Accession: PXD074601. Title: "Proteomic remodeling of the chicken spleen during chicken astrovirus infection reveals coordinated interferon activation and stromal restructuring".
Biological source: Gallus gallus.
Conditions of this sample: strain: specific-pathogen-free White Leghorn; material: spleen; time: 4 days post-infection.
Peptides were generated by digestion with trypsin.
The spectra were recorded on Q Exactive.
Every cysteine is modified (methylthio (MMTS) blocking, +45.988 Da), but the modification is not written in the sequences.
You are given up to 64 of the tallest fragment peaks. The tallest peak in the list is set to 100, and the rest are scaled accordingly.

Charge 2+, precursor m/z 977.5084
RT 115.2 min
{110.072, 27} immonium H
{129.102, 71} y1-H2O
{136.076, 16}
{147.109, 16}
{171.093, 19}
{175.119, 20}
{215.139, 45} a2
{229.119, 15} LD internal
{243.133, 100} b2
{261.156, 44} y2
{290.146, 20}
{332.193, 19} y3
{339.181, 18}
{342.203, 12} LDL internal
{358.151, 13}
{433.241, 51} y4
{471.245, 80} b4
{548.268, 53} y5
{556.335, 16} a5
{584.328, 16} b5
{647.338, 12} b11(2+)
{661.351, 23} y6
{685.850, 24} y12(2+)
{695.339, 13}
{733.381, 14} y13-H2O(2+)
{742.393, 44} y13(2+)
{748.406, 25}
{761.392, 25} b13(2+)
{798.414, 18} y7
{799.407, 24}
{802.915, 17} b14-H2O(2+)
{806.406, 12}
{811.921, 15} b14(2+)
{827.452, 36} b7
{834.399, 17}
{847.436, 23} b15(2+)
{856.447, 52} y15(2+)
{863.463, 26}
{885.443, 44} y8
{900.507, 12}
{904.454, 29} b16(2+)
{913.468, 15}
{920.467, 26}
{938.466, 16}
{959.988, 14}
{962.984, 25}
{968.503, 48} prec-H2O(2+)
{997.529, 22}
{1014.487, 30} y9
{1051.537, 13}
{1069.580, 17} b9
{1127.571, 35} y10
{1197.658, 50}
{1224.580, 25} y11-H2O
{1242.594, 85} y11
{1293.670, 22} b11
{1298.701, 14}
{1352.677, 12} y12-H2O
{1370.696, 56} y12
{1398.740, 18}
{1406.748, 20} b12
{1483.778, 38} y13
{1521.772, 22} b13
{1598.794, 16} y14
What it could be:
  LELDLKDLESHIDTANK | 0.99
Modified residues: none
Formula: C84H140N22O31
Calculated monoisotopic mass: 1953.0055 Da
Error: -1.7 ppm
Share of listed intensity explained: 74%
Bond coverage: 15 of 16
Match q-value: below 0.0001
Precursor neutral mass: 1953.002 Da
Stretches of unproven order: L1-E2